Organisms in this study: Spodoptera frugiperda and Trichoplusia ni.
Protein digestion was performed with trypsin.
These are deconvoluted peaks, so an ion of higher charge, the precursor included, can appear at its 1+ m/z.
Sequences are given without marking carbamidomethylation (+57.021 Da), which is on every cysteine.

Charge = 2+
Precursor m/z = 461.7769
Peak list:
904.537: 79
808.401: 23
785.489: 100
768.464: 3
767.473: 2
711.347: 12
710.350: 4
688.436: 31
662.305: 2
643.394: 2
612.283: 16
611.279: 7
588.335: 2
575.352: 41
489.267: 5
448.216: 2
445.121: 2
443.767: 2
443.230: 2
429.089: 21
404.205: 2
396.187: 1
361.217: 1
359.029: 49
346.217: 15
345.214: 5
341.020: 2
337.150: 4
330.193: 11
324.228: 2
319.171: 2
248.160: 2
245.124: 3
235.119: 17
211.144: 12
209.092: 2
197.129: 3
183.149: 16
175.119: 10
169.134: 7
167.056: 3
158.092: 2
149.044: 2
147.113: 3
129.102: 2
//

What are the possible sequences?
HPILTVSR (fairly confident)

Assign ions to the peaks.
y7 (785.489); y5 (575.352); y6 (688.436); b2 (235.119); internal PI-CO (183.149); internal PI (211.144); b3-H2O (330.193); y1 (175.119); y7-NH3 (768.464); y2-NH3 (245.124); internal PIL (324.228); b6-H2O (643.394); y1-NH3 (158.092); y7-H2O (767.473); y3 (361.217)

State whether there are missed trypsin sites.
It has none.

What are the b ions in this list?
b2.